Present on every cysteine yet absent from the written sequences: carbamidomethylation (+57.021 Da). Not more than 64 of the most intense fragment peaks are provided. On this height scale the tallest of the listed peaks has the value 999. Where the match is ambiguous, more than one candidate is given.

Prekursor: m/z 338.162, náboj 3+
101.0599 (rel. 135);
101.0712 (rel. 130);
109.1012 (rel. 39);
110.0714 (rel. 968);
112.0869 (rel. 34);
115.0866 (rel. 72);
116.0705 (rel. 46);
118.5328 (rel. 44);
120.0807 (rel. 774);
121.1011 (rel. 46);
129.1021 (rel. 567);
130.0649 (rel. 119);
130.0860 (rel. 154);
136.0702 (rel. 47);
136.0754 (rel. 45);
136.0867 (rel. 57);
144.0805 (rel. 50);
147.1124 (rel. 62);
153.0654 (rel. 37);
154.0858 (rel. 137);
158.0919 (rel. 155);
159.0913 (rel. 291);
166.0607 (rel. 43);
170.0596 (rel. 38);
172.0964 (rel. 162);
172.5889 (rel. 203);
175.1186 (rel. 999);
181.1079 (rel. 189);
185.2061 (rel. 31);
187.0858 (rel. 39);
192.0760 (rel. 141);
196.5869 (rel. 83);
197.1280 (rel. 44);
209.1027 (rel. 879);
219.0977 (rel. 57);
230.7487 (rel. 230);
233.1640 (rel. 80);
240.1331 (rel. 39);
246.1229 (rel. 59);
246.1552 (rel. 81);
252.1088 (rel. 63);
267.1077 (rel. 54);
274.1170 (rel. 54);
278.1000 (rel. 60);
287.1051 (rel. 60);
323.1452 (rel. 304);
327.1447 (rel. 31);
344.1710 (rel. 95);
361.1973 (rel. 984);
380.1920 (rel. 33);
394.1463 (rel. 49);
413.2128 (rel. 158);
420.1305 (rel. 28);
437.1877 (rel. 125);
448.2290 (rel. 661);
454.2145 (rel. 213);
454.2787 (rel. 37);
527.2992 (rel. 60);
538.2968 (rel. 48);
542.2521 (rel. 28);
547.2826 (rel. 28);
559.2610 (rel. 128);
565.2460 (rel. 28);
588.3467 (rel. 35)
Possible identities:
#1 AHNNQSWR	99%
Modified residues: none; Chemical formula: C42H61N17O13; Intensity explained: 59%; Bonds covered: 6 of 7; Precursor neutral mass: 1011.464 Da; Stretches of unproven order: A1-H2
Annotated peaks: 175.1186: y(1), 361.1973: y(2), 448.2290: y(3), 209.1027: b(2), 323.1452: b(3), 437.1877: b(4), 219.0977: b(4)(2+), 565.2460: b(5), 158.0919: y(1)-17, 344.1710: y(2)-17, 172.5889: y(2)-17(2+), 559.2610: y(4)-17, 181.1079: a(2), 246.1229: int SW-28, 252.1088: int HN, 274.1170: int SW, 101.0712: imm. Q, 110.0714: imm. H, 112.0869: imm. R-17, 159.0913: imm. W

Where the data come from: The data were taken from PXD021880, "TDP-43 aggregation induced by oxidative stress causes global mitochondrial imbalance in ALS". The sample was sourced from Mus musculus. The peptides come from proteins digested with trypsin. The data come from Q Exactive HF. Where isotope peaks gave a fragment's charge, it was converted to its singly charged m/z.